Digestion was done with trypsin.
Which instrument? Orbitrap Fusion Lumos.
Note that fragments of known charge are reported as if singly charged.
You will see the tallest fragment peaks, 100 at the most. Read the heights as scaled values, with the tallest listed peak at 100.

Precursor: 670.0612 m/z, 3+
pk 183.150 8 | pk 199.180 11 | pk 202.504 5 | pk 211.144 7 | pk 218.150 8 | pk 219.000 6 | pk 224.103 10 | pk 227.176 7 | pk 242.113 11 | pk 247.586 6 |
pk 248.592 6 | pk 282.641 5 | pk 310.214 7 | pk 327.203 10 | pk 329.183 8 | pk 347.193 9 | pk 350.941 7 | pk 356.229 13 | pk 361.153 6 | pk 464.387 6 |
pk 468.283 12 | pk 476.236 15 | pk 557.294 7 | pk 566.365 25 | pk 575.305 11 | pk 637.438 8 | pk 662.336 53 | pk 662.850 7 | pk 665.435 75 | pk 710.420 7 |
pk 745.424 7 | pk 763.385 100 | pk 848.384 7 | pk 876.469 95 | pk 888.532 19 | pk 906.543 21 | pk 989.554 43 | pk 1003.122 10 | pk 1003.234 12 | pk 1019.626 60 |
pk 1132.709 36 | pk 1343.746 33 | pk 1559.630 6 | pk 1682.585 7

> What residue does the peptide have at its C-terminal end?
Lysine, K.

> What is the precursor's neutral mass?
The expression (m/z − 1.00728) × 3 evaluates to 2007.162 Da.

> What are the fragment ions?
[(183.150, "int. PL-28"), (199.180, "int. LL-28"), (211.144, "int. PL"), (218.150, "y2"), (224.103, "int. PGS-18"), (227.176, "int. LL"), (242.113, "int. PGS"), (310.214, "int. VPL"), (329.183, "y3-18"), (347.193, "y3"), (356.229, "b4"), (468.283, "int. PGSLL"), (476.236, "y4"), (557.294, "y5-18"), (566.365, "b6"), (575.305, "y5"), (637.438, "a7"), (662.336, "y6"), (665.435, "b7"), (763.385, "y7"), (876.469, "y8"), (888.532, "b10-18"), (906.543, "b10"), (989.554, "y9"), (1019.626, "b11"), (1132.709, "b12"), (1343.746, "y13")]

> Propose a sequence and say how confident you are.
KAGVPLVPGSLLITSVEEAK [high]

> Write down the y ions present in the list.
y2, y3, y4, y5, y6, y7, y8, y9 and y13.